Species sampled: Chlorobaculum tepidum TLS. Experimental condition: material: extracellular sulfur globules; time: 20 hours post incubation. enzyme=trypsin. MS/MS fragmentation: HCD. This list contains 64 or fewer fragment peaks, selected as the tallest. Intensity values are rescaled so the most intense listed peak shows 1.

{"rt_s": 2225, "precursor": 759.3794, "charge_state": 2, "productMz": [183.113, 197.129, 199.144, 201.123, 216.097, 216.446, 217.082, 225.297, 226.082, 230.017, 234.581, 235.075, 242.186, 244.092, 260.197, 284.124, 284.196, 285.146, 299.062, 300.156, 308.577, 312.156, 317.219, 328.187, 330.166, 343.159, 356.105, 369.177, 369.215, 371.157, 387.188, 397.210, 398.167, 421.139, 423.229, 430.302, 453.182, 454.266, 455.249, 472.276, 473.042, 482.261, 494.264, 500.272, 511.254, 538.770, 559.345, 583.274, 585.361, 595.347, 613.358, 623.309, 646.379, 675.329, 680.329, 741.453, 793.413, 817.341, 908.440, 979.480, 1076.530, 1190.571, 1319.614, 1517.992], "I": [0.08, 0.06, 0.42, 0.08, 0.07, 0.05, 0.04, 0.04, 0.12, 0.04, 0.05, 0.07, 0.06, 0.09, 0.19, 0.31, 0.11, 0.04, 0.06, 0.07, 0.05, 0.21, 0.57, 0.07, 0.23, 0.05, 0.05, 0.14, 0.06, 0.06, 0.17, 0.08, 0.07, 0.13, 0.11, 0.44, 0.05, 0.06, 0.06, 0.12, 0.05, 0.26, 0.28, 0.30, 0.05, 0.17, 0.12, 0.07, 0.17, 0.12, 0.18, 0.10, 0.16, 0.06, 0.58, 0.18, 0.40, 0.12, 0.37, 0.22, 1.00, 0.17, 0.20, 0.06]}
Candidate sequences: {"VVENPADIGEAM[Dioxidation]LK": "good"}
Elemental formula: C64H108N16O24S
Calculated monoisotopic mass: 1516.7443 Da
Precursor mass error: -0.0 ppm
Protein: Succinate--CoA ligase [ADP-forming] subunit alpha (sucD, Q8KFQ3)
Neutral mass: 1516.744 Da
Stretches of unproven order: L13-K14
Fragment assignments: [(260.197, "y2"), (423.229, "y3"), (494.264, "y4"), (623.309, "y5"), (680.329, "y6"), (793.413, "y7"), (397.210, "y7^2"), (908.440, "y8"), (979.480, "y9"), (1076.530, "y10"), (538.770, "y10^2"), (1190.571, "y11"), (1319.614, "y12"), (199.144, "b2"), (328.187, "b3"), (242.186, "y2-18"), (216.097, "int EN-28"), (226.082, "int EN-18"), (235.075, "int AM[Dioxidation]"), (244.092, "int EN"), (284.124, "int PAD"), (300.156, "int ADI"), (343.159, "int VEN"), (398.167, "int NPAD"), (421.139, "int GEAM[Dioxidation]"), (583.274, "int PADIGE")]